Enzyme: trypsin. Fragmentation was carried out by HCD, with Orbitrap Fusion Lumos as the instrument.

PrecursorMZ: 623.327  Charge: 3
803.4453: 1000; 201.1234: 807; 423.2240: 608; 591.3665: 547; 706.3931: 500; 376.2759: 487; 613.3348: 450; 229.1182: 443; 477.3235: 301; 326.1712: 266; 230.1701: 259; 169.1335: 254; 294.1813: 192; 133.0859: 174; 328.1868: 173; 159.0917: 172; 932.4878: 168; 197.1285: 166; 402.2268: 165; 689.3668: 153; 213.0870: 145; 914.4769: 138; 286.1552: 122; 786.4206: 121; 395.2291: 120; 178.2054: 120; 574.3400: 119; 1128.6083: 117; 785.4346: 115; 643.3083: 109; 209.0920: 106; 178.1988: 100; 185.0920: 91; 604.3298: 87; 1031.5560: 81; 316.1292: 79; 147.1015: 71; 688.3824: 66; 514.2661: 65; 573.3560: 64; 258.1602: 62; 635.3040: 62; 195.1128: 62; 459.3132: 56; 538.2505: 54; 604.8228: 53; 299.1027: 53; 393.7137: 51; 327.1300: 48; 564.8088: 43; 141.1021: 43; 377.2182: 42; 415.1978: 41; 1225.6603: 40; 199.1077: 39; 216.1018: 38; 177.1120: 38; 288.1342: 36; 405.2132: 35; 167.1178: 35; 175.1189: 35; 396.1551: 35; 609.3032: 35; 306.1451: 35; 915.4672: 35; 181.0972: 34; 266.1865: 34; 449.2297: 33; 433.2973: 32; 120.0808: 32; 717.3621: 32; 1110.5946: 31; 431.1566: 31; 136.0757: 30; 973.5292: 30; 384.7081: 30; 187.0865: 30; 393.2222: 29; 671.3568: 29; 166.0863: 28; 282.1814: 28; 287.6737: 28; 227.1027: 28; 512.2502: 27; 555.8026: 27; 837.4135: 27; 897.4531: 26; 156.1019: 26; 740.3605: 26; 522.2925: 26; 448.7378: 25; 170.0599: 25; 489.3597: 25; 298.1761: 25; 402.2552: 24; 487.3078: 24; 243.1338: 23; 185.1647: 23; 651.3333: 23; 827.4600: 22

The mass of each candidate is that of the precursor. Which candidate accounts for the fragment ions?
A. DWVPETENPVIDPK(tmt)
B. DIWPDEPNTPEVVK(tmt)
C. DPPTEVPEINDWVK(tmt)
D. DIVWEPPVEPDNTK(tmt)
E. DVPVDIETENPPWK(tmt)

DIVWEPPVEPDNTK(tmt), choice D. Matched b and y ions: 1 for A, 4 for B, 2 for C, 18 for D and 1 for E.

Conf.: near certain
Fragment annotation:
ion	m/z
y1	376.2759
y2	477.3235
y3	591.3665
y4	706.3931
y5	803.4453
y5^2+	402.2268
y6	932.4878
y7	1031.5560
y8	1128.6083
y8^2+	564.8088
y9	1225.6603
y9^2+	613.3348
b2	229.1182
b3	328.1868
b4	514.2661
b5	643.3083
b6	740.3605
b7	837.4135
y2-H2O	459.3132
y3-H2O	573.3560
y3-NH3	574.3400
y3-NH3^2+	287.6737
y4-H2O	688.3824
y4-NH3	689.3668
y5-H2O	785.4346
y5-NH3	786.4206
y5-H2O^2+	393.2222
y5-NH3^2+	393.7137
y6-H2O	914.4769
y6-NH3	915.4672
y8-H2O	1110.5946
y8-H2O^2+	555.8026
y9-H2O^2+	604.3298
y9-NH3^2+	604.8228
a2	201.1234
int PP-CO	167.1178
int PV-CO	169.1335
int PD-CO	185.0920
int PP	195.1128
int PV	197.1285
int EP-CO	199.1077
int EP-H2O	209.0920
int PD	213.0870
int EP	227.1027
int VW-CO	258.1602
int VW	286.1552
int WE-CO	288.1342
int PPV	294.1813
int WE	316.1292
int PVE	326.1712
int PDN	327.1300
int VWE	415.1978
int EPPV	423.2240
int VWEP	512.2502
int PVEPD	538.2505
int PPVEPD	635.3040
imm. W	159.0917
whole tag	230.1701